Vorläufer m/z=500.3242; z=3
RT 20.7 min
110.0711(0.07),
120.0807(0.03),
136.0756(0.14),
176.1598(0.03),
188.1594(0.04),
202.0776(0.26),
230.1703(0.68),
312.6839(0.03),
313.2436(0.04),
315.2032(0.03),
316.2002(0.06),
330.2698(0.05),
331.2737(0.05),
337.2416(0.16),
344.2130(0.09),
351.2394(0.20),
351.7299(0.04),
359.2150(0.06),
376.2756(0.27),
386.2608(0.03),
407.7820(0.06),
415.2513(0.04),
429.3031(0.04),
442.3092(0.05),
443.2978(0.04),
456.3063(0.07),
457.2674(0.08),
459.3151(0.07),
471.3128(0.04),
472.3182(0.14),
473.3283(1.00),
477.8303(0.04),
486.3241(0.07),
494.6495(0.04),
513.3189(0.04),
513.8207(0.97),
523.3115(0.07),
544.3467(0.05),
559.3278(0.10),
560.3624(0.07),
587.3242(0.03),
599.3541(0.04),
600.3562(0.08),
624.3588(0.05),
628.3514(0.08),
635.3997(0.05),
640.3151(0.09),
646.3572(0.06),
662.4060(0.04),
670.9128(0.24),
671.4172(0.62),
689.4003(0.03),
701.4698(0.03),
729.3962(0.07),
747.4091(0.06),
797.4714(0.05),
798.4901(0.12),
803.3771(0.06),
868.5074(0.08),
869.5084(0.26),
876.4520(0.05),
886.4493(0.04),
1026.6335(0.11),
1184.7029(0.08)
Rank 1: [+229.1629]-NK[+229.1629]PLDPK[+229.1629]
Confidence: good, 95%
Monoisotopic mass: 1497.9487 Da
Intensity explained: 45%
Backbone bonds with an ion: 5 of 6
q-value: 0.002
Protein match: Carboxypeptidase-like regulatory domain-containing protein (EU348_13725, A0A411DP94)
Specificity: one end was not made by the enzyme
Peak annotations: 376.2756 y1 +K[+229.1629], 473.3283 y2 +P, 798.4901 y5 +PLD, 344.2130 b1 +[+229.1629]-N, 701.4698 b2 +K[+229.1629], 351.2394 b2 2+, 456.3063 b4 2+ +PL, 1026.6335 b5 +D, 513.8207 b5 2+, 494.6495 precursor-NH3 3+, 230.1703 tag ion

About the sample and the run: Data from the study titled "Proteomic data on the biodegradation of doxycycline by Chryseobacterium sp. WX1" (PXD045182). Species sampled: Chryseobacterium sp. P567. Experimental condition: strain: WX1; material: cells; time: 24 h; medium: doxycycline degradation medium. Proteolytic enzyme: trypsin. Measured on Orbitrap Exploris 480 (HCD).